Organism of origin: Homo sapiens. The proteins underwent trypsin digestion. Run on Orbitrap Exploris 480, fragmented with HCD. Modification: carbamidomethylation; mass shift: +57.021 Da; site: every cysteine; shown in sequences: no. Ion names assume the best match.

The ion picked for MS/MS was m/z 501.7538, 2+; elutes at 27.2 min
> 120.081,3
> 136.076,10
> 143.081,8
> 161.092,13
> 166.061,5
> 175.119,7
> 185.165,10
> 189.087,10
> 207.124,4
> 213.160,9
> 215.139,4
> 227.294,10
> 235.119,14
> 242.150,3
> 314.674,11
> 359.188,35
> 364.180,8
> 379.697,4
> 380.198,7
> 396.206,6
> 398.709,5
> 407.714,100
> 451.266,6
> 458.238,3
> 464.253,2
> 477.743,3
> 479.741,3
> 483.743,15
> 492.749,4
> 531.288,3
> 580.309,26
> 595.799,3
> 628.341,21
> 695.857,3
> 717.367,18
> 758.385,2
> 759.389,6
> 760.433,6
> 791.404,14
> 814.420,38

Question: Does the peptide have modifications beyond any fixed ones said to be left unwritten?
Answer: No.

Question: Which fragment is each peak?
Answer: 175.119 [y1 +R]; 451.266 [y3 +LY]; 580.309 [y4 +E]; 717.367 [y5 +H]; 359.188 [y5^2+]; 814.420 [y6 +P]; 407.714 [y6^2+]; 458.238 [y7^2+ +T]; 189.087 [b2 +ST]; 398.709 [y6-H2O^2+]; 161.092 [a2]; 492.749 [parent-H2O^2+]; 207.124 [int. PH-CO]; 235.119 [int. PH]; 136.076 [Imm-Y]

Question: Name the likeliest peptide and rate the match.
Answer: STPHELYR (almost certain, 99%)

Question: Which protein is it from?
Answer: Collagen alpha-2(VI) chain (COL6A2, P12110), residues 206 to 213.

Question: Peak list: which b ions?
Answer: b2.

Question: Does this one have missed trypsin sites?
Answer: None were missed.

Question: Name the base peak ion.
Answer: At m/z 407.714 the ion is y6^2+, which denotes the last 6 residues (PHELYR), charge 2+.